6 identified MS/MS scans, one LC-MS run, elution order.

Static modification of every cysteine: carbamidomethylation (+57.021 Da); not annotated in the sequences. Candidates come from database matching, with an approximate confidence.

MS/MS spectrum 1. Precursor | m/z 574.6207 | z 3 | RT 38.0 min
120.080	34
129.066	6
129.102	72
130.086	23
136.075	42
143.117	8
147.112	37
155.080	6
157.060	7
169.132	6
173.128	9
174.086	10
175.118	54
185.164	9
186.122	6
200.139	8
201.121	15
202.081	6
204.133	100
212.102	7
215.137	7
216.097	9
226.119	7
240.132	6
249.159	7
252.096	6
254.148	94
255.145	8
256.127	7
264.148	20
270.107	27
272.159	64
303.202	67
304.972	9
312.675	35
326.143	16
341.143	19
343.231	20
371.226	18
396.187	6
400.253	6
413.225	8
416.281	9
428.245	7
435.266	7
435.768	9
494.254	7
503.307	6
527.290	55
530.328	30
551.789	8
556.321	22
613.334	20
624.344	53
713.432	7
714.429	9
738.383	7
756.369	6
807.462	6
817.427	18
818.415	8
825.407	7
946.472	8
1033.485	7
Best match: NSPNNISGISNPPGTPR, fairly high, 90%
Calculated monoisotopic mass: 1720.8493 Da
Matched intensity: 24%
Measured neutral mass: 1720.840 Da
Annotated peaks:
120.080	34	unknown
129.066	6	unknown
129.102	72	unknown
130.086	23	unknown
136.075	42	unknown
143.117	8	unknown
147.112	37	unknown
155.080	6	unknown
157.060	7	unknown
169.132	6	unknown
173.128	9	unknown
174.086	10	a2
175.118	54	y1
185.164	9	unknown
186.122	6	unknown
200.139	8	unknown
201.121	15	unknown
202.081	6	b2
204.133	100	unknown
212.102	7	unknown
215.137	7	unknown
216.097	9	unknown
226.119	7	unknown
240.132	6	unknown
249.159	7	unknown
252.096	6	unknown
254.148	94	unknown
255.145	8	y2-NH3
256.127	7	int. PGT
264.148	20	y5 2+
270.107	27	unknown
272.159	64	unknown
303.202	67	unknown
304.972	9	unknown
312.675	35	y6 2+
326.143	16	int. PNN
341.143	19	unknown
343.231	20	unknown
371.226	18	int. ISGI
396.187	6	int. SNPP
400.253	6	unknown
413.225	8	unknown
416.281	9	unknown
428.245	7	unknown
435.266	7	unknown
435.768	9	unknown
494.254	7	unknown
503.307	6	unknown
527.290	55	y5
530.328	30	unknown
551.789	8	unknown
556.321	22	unknown
613.334	20	unknown
624.344	53	y6
713.432	7	unknown
714.429	9	unknown
738.383	7	y7
756.369	6	unknown
807.462	6	unknown
817.427	18	unknown
818.415	8	unknown
825.407	7	y8
946.472	8	unknown
1033.485	7	unknown

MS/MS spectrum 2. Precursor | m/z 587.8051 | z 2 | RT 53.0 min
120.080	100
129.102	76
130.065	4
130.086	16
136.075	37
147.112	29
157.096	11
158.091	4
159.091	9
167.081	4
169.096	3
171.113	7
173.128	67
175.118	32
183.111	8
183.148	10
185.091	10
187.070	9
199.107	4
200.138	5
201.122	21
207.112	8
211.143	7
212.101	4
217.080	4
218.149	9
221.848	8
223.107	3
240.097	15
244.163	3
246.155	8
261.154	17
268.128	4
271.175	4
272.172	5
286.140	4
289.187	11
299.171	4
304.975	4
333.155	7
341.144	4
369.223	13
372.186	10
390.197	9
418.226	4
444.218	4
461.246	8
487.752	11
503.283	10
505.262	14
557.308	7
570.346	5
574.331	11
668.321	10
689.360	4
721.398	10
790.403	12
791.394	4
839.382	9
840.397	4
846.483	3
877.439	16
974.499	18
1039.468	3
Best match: SLPSTWIENK, high, 99%
Calculated monoisotopic mass: 1173.6030 Da
Matched intensity: 43%
Measured neutral mass: 1173.596 Da
Annotated peaks:
120.080	100	unknown
129.102	76	y1-H2O
130.065	4	unknown
130.086	16	y1-NH3
136.075	37	unknown
147.112	29	y1
157.096	11	unknown
158.091	4	unknown
159.091	9	W immonium
167.081	4	unknown
169.096	3	unknown
171.113	7	unknown
173.128	67	a2
175.118	32	unknown
183.111	8	b2-H2O
183.148	10	unknown
185.091	10	unknown
187.070	9	unknown
199.107	4	unknown
200.138	5	unknown
201.122	21	b2
207.112	8	unknown
211.143	7	unknown
212.101	4	unknown
217.080	4	unknown
218.149	9	unknown
221.848	8	unknown
223.107	3	unknown
240.097	15	unknown
244.163	3	unknown
246.155	8	unknown
261.154	17	y2
268.128	4	int. PST-H2O
271.175	4	unknown
272.172	5	unknown
286.140	4	int. PST
289.187	11	unknown
299.171	4	unknown
304.975	4	unknown
333.155	7	unknown
341.144	4	unknown
369.223	13	unknown
372.186	10	y3-H2O
390.197	9	y3
418.226	4	unknown
444.218	4	unknown
461.246	8	unknown
487.752	11	y8 2+
503.283	10	y4
505.262	14	unknown
557.308	7	unknown
570.346	5	unknown
574.331	11	unknown
668.321	10	unknown
689.360	4	y5
721.398	10	unknown
790.403	12	y6
791.394	4	unknown
839.382	9	unknown
840.397	4	unknown
846.483	3	unknown
877.439	16	y7
974.499	18	y8
1039.468	3	unknown

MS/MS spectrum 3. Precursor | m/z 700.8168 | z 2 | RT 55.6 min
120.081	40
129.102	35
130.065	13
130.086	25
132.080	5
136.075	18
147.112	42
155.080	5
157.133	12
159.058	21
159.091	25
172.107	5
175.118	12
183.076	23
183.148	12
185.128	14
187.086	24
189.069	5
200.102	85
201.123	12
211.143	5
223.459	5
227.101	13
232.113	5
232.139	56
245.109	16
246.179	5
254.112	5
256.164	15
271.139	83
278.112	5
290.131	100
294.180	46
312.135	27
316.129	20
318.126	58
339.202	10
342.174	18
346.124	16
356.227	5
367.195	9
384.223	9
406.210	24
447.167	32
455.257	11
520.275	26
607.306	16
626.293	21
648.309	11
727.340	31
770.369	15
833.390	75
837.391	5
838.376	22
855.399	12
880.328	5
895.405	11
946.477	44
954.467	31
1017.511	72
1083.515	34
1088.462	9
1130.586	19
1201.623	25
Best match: MWEVQTGYCVK, high, 99%
Calculated monoisotopic mass: 1399.6264 Da
Matched intensity: 34%
Measured neutral mass: 1399.619 Da
Annotated peaks:
120.081	40	unknown
129.102	35	y1-H2O
130.065	13	unknown
130.086	25	y1-NH3
132.080	5	unknown
136.075	18	Y immonium
147.112	42	y1
155.080	5	unknown
157.133	12	unknown
159.058	21	unknown
159.091	25	W immonium
172.107	5	unknown
175.118	12	unknown
183.076	23	unknown
183.148	12	unknown
185.128	14	unknown
187.086	24	unknown
189.069	5	unknown
200.102	85	unknown
201.123	12	unknown
211.143	5	unknown
223.459	5	unknown
227.101	13	unknown
232.113	5	unknown
232.139	56	unknown
245.109	16	unknown
246.179	5	y2
254.112	5	unknown
256.164	15	unknown
271.139	83	unknown
278.112	5	unknown
290.131	100	a2
294.180	46	unknown
312.135	27	unknown
316.129	20	unknown
318.126	58	b2
339.202	10	unknown
342.174	18	unknown
346.124	16	unknown
356.227	5	unknown
367.195	9	unknown
384.223	9	unknown
406.210	24	y3
447.167	32	b3
455.257	11	unknown
520.275	26	unknown
607.306	16	unknown
626.293	21	y5
648.309	11	unknown
727.340	31	y6
770.369	15	unknown
833.390	75	unknown
837.391	5	y7-H2O
838.376	22	y7-NH3
855.399	12	y7
880.328	5	unknown
895.405	11	unknown
946.477	44	unknown
954.467	31	y8
1017.511	72	unknown
1083.515	34	y9
1088.462	9	unknown
1130.586	19	unknown
1201.623	25	unknown
Another precursor seems to contribute: AQAIAIGQAMVDGR, charge 2, m/z 700.87; its peaks: y1 175.118, b2 200.102, y2 232.139, b3 271.139, b4 384.223, b5 455.257, y6 648.309, y8 833.390, y9 946.477, y10 1017.511, y11 1130.586, y12 1201.623

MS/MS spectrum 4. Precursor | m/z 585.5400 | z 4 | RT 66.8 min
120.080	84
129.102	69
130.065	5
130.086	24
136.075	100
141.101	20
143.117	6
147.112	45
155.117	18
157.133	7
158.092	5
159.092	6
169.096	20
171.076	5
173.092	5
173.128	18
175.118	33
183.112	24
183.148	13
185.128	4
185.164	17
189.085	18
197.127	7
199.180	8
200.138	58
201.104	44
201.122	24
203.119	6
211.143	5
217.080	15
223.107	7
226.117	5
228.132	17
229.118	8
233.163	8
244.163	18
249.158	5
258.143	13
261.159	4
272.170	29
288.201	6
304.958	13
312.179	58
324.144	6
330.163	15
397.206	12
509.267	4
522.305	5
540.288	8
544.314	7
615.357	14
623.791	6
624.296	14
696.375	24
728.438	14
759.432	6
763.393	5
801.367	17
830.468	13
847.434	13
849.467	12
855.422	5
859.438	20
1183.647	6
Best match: NLYSQDNNHAPLLYGVLDHR, fairly high, 90%
Calculated monoisotopic mass: 2338.1454 Da
Matched intensity: 29%
Measured neutral mass: 2338.131 Da
Annotated peaks:
120.080	84	unknown
129.102	69	unknown
130.065	5	unknown
130.086	24	unknown
136.075	100	Y immonium
141.101	20	unknown
143.117	6	unknown
147.112	45	unknown
155.117	18	unknown
157.133	7	unknown
158.092	5	y1-NH3
159.092	6	unknown
169.096	20	unknown
171.076	5	unknown
173.092	5	unknown
173.128	18	unknown
175.118	33	y1
183.112	24	unknown
183.148	13	unknown
185.128	4	unknown
185.164	17	unknown
189.085	18	unknown
197.127	7	unknown
199.180	8	unknown
200.138	58	a2
201.104	44	unknown
201.122	24	unknown
203.119	6	unknown
211.143	5	unknown
217.080	15	unknown
223.107	7	unknown
226.117	5	unknown
228.132	17	b2
229.118	8	unknown
233.163	8	unknown
244.163	18	unknown
249.158	5	unknown
258.143	13	unknown
261.159	4	unknown
272.170	29	unknown
288.201	6	unknown
304.958	13	unknown
312.179	58	y2
324.144	6	unknown
330.163	15	unknown
397.206	12	unknown
509.267	4	unknown
522.305	5	unknown
540.288	8	y4
544.314	7	int. PLLYG
615.357	14	unknown
623.791	6	unknown
624.296	14	unknown
696.375	24	y6
728.438	14	unknown
759.432	6	unknown
763.393	5	unknown
801.367	17	unknown
830.468	13	unknown
847.434	13	unknown
849.467	12	unknown
855.422	5	unknown
859.438	20	y7
1183.647	6	unknown

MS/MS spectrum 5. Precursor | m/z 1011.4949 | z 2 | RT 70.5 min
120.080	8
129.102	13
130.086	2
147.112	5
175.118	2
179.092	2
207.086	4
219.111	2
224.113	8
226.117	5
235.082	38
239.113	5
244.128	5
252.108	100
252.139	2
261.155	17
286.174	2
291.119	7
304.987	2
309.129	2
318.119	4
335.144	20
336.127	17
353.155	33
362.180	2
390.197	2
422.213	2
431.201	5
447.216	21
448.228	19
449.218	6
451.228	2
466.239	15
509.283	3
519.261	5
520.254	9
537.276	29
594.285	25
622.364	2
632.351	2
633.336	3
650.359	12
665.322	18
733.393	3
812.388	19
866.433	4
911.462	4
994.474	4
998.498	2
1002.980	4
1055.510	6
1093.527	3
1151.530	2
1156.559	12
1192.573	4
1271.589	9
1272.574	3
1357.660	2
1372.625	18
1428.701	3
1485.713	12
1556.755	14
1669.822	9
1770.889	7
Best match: NHTLALTDTGSVFAFGENK, high, 99%
Calculated monoisotopic mass: 2020.9854 Da
Matched intensity: 91%
Measured neutral mass: 2020.975 Da
Annotated peaks:
120.080	8	F immonium
129.102	13	y1-H2O
130.086	2	y1-NH3
147.112	5	y1
175.118	2	unknown
179.092	2	unknown
207.086	4	unknown
219.111	2	int. FA
224.113	8	a2
226.117	5	unknown
235.082	38	b2-NH3
239.113	5	int. HT
244.128	5	y2-NH3
252.108	100	b2
252.139	2	unknown
261.155	17	y2
286.174	2	int. TLA
291.119	7	unknown
304.987	2	unknown
309.129	2	unknown
318.119	4	unknown
335.144	20	b3-H2O
336.127	17	b3-NH3
353.155	33	b3
362.180	2	unknown
390.197	2	y3
422.213	2	unknown
431.201	5	unknown
447.216	21	y4
448.228	19	b4-H2O
449.218	6	unknown
451.228	2	unknown
466.239	15	b4
509.283	3	a5
519.261	5	b5-H2O
520.254	9	b5-NH3
537.276	29	b5
594.285	25	y5
622.364	2	a6
632.351	2	b6-H2O
633.336	3	b6-NH3
650.359	12	b6
665.322	18	y6
733.393	3	b7-H2O
812.388	19	y7
866.433	4	b8
911.462	4	y8
994.474	4	unknown
998.498	2	y9
1002.980	4	prec-NH3 2+
1055.510	6	y10
1093.527	3	b11-H2O
1151.530	2	unknown
1156.559	12	y11
1192.573	4	unknown
1271.589	9	y12
1272.574	3	unknown
1357.660	2	b13
1372.625	18	y13
1428.701	3	b14
1485.713	12	y14
1556.755	14	y15
1669.822	9	y16
1770.889	7	y17

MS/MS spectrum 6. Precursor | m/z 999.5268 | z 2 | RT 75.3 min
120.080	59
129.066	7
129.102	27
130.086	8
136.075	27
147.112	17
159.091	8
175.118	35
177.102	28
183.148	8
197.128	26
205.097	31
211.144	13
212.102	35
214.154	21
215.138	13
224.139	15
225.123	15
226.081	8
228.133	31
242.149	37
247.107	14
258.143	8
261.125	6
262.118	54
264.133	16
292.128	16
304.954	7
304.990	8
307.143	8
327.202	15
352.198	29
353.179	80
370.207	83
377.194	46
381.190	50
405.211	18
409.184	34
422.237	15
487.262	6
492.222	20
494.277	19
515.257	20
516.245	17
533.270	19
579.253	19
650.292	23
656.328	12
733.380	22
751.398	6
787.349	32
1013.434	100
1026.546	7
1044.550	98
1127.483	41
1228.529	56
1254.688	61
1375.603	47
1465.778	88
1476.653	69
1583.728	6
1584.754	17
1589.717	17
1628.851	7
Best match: QLQYPNPLPTLSGAELEK, fairly high, 90%
Calculated monoisotopic mass: 1997.0470 Da
Matched intensity: 40%
Measured neutral mass: 1997.039 Da
Annotated peaks:
120.080	59	unknown
129.066	7	unknown
129.102	27	y1-H2O
130.086	8	y1-NH3
136.075	27	Y immonium
147.112	17	y1
159.091	8	unknown
175.118	35	unknown
177.102	28	unknown
183.148	8	unknown
197.128	26	unknown
205.097	31	unknown
211.144	13	unknown
212.102	35	unknown
214.154	21	a2
215.138	13	unknown
224.139	15	b2-H2O
225.123	15	b2-NH3
226.081	8	unknown
228.133	31	unknown
242.149	37	b2
247.107	14	unknown
258.143	8	y2-H2O
261.125	6	unknown
262.118	54	unknown
264.133	16	unknown
292.128	16	unknown
304.954	7	unknown
304.990	8	unknown
307.143	8	unknown
327.202	15	unknown
352.198	29	b3-H2O
353.179	80	b3-NH3
370.207	83	b3
377.194	46	unknown
381.190	50	unknown
405.211	18	int. LQY
409.184	34	unknown
422.237	15	int. PNPL
487.262	6	unknown
492.222	20	unknown
494.277	19	unknown
515.257	20	b4-H2O
516.245	17	b4-NH3
533.270	19	b4
579.253	19	unknown
650.292	23	unknown
656.328	12	unknown
733.380	22	unknown
751.398	6	unknown
787.349	32	unknown
1013.434	100	unknown
1026.546	7	y10-H2O
1044.550	98	y10
1127.483	41	unknown
1228.529	56	unknown
1254.688	61	y12
1375.603	47	unknown
1465.778	88	y14
1476.653	69	unknown
1583.728	6	unknown
1584.754	17	unknown
1589.717	17	unknown
1628.851	7	y15

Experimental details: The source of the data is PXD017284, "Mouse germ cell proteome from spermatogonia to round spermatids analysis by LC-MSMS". The biological source of the sample is Mus musculus. Proteomic profiling of mouse male germ cells isolated at nine sub-stages of spermatogenesis, from spermatogonia through meiosis to round spermatids. Each sample's peptides were split into five high-pH fractions and each fraction was analysed three times. Sample details: material: male germ cells; fraction: fraction 3. For digestion, trypsin was used. Setup: Q Exactive HF, HCD.